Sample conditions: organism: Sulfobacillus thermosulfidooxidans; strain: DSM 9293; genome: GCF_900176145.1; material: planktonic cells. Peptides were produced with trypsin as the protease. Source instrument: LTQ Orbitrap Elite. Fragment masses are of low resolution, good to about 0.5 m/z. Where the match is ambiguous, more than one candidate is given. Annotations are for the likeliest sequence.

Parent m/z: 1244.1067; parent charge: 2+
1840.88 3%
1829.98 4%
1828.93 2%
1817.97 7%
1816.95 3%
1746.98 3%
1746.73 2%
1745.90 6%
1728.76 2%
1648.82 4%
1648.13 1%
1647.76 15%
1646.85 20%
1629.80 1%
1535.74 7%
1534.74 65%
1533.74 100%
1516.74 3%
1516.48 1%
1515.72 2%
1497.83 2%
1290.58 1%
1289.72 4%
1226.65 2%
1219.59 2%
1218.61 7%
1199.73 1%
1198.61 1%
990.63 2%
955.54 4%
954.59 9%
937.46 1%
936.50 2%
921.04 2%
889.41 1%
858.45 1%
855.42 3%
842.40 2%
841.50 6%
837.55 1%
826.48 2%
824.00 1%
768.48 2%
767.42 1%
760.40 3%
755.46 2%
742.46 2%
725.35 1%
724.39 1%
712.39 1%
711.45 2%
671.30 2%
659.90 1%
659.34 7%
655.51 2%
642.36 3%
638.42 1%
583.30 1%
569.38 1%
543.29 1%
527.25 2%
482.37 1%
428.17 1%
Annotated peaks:
642.36: y6-NH3
659.34: y6
760.40: y7
841.50: b8
842.40: b8 iso1
954.59: b9
955.54: b9 iso1
1218.61: y11
1219.59: y11 iso1
1289.72: y12
1290.58: y12 iso1
1497.83: b14
1515.72: y14-H2O
1516.74: y14-NH3
1533.74: y14
1534.74: y14 iso1
1646.85: y15
1647.76: y15 iso1
1728.76: y16-NH3
1745.90: y16
1746.73: y16 iso1
1816.95: y17
1828.93: b17
Proposed sequence: AQDVAWAVLPFANNTETPMANAR (prob. 0.90)
Chemical formula: C109H167N31O34S; Theoretical neutral mass: 2486.2012 Da; Matched intensity: 77%; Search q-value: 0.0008; Measured neutral mass: 2486.199 Da; Stretches of unproven order: A1-W6, P10-F11, T15-E16, P18-R23